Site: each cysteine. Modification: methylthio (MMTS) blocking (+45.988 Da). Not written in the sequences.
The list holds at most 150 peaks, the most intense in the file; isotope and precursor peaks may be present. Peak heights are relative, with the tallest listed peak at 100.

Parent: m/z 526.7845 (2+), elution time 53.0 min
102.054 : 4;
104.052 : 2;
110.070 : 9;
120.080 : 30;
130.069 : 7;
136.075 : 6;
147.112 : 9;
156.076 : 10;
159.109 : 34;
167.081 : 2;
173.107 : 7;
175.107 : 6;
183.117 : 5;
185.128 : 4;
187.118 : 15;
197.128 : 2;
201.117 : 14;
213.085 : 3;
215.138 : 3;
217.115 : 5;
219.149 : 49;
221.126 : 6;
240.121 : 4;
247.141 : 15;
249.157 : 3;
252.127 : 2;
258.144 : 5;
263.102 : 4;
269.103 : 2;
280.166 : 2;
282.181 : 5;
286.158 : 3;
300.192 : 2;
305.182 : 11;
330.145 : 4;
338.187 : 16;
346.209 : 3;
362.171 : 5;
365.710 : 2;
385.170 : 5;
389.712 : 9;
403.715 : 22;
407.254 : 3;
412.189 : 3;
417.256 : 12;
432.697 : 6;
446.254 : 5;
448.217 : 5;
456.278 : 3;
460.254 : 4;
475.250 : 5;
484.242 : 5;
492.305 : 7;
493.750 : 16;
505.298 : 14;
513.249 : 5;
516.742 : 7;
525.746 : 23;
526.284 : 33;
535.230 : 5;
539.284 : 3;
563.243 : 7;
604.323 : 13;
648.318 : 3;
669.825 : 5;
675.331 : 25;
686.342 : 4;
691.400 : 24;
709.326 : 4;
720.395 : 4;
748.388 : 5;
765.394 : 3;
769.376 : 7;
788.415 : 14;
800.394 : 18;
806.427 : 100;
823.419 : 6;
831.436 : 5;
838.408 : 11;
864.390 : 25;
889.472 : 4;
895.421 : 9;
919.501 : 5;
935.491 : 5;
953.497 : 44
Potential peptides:
1) VFDSVSIGTK 95%
Modified residues: none | Mass error: -0.5 ppm | Matched intensity: 42% | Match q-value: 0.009 | From protein: Transmembrane protein (POCTA_138.1.T1430050, A0A8S1Y521) | Location: 588-597 | Measured neutral mass: 1051.554 Da | Order taken from the database: S4-V5, S6-I7, G8-T9
Fragment assignments: 120.080: imm. F; 147.112: y1; 219.149: a2; 247.141: b2; 258.144: internal-SIG; 263.102: internal-FD; 282.181: internal-VSI-H2O; 300.192: internal-VSI; 305.182: y3; 362.171: b3; 403.715: y8²⁺; 505.298: y5; 691.400: y7; 720.395: a7; 748.388: b7; 788.415: y8-H2O; 806.427: y8; 935.491: y9-H2O; 953.497: y9

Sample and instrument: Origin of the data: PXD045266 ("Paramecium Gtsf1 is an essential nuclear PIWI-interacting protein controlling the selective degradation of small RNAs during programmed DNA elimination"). The sample comes from Paramecium triaurelia. Experimental condition: strain: 51; material: whole cells; time: about 1.5 h before onset of autogamy; extract: anti-FLAG immunoprecipitation. Enzymatic digestion was performed using trypsin. The instrument was LTQ Orbitrap Elite.